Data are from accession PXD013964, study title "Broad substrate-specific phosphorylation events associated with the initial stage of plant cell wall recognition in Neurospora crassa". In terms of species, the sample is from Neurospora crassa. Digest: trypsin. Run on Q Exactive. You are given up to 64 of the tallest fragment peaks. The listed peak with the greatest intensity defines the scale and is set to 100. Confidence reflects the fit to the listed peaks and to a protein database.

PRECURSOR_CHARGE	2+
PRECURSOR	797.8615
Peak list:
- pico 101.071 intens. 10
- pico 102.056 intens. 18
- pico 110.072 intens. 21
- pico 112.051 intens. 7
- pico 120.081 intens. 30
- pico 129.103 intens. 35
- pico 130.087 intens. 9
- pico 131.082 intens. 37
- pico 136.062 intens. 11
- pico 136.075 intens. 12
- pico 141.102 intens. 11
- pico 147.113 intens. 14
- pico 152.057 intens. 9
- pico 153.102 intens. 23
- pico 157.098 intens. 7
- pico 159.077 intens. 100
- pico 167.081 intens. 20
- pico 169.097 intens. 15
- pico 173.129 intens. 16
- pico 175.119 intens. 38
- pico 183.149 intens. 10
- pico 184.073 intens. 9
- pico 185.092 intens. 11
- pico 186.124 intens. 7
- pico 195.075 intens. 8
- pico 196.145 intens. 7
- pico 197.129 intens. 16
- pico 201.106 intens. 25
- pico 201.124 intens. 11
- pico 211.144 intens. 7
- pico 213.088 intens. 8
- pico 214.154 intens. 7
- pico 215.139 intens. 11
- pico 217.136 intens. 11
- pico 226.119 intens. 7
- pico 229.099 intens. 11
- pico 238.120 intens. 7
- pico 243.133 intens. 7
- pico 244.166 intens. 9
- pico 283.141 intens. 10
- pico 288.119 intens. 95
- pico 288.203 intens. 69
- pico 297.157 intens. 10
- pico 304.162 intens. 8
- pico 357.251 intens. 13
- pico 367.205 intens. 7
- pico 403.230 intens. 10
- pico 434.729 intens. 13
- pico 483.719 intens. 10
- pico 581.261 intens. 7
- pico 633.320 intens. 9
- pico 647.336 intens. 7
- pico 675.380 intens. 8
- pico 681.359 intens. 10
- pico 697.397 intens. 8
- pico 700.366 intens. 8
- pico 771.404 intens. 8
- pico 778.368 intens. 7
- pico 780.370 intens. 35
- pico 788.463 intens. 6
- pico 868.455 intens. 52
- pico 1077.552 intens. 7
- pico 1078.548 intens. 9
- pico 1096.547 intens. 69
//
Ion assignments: immonium E 102.06, a2+ 131.08, int PA-CO 141.10, b2+ 159.08, int PA 169.10, y1+ 175.12, int IP-CO 183.15, int PM-CO 201.11, int IP 211.14, int EI-CO 215.14, int PM 229.10, int EI 243.13, b3+ 288.12, y2+ 288.20, y3+ 403.23, y8-H3PO4++ 434.73, y8++ 483.72, y6-H3PO4+ 700.37, y7-H3PO4+ 771.40, y8-H3PO4+ 868.46, y10-H3PO4+ 1096.55
Shortlist:
1) SAEIPMPAS(+79.97)LDDIR, 99%
Modifications: phosphorylation on S9; Chemical formula: C64H108N17O26PS; Calculated mass: 1593.7110 Da; Error: -1.6 ppm; Intensity explained: 56%; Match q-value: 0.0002; Protein: Eukaryotic translation initiation factor 3 subunit H (eif3h, Q7S9Y9); Precursor neutral mass: 1593.708 Da